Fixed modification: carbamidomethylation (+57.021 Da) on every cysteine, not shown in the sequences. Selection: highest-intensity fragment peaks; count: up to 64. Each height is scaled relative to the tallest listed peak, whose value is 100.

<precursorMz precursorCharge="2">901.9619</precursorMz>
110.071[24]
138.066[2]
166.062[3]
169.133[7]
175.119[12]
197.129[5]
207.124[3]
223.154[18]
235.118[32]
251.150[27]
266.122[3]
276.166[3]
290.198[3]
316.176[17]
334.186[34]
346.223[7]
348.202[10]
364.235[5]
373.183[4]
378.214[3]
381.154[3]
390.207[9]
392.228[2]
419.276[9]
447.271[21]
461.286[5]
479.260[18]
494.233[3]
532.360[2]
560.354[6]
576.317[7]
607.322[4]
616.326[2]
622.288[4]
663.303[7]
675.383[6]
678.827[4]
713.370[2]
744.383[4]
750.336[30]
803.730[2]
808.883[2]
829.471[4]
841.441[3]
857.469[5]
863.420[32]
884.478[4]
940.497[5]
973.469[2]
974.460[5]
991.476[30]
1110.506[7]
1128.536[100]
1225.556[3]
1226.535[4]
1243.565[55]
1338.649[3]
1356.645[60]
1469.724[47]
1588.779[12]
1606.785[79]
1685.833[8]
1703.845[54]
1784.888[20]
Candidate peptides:
1) VPHLIDHQISSGENTR (99%)
PTMs: none; Calculated monoisotopic mass: 1801.9071 Da; Error: +1.2 ppm; Intensity explained: 91%; Bond coverage: 13 of 15; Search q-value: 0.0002; Residues the ladder does not order: S11-E13
Fragment matches:
110.071[24] "imm H"
138.066[2] "?"
166.062[3] "?"
169.133[7] "a2"
175.119[12] "y1"
197.129[5] "b2"
207.124[3] "int. PH-CO"
223.154[18] "int. HL-CO"
235.118[32] "int. PH"
251.150[27] "int. HL"
266.122[3] "int. HQ"
276.166[3] "y2"
290.198[3] "?"
316.176[17] "b3-H2O"
334.186[34] "b3"
346.223[7] "?"
348.202[10] "int. PHL"
364.235[5] "int. HLI"
373.183[4] "y3-NH3"
378.214[3] "?"
381.154[3] "?"
390.207[9] "y3"
392.228[2] "?"
419.276[9] "a4"
447.271[21] "b4"
461.286[5] "int. PHLI"
479.260[18] "int. HLID"
494.233[3] "int. IDHQ"
532.360[2] "a5"
560.354[6] "b5"
576.317[7] "int. PHLID"
607.322[4] "?"
616.326[2] "?"
622.288[4] "y11^2"
663.303[7] "y6"
675.383[6] "b6"
678.827[4] "y12^2"
713.370[2] "int. PHLIDH"
744.383[4] "?"
750.336[30] "y7"
803.730[2] "?"
808.883[2] "?"
829.471[4] "?"
841.441[3] "?"
857.469[5] "?"
863.420[32] "y8"
884.478[4] "?"
940.497[5] "b8"
973.469[2] "y9-H2O"
974.460[5] "y9-NH3"
991.476[30] "y9"
1110.506[7] "?"
1128.536[100] "y10"
1225.556[3] "y11-H2O"
1226.535[4] "y11-NH3"
1243.565[55] "y11"
1338.649[3] "y12-H2O"
1356.645[60] "y12"
1469.724[47] "y13"
1588.779[12] "y14-H2O"
1606.785[79] "y14"
1685.833[8] "y15-H2O"
1703.845[54] "y15"
1784.888[20] "?"

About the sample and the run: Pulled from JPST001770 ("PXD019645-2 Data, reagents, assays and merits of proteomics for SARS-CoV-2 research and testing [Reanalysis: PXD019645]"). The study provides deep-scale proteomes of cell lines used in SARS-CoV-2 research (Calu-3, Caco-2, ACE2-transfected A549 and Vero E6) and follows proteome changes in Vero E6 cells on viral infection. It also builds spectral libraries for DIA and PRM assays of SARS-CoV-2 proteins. Protease used: trypsin. Spectrometer: Orbitrap Fusion Lumos.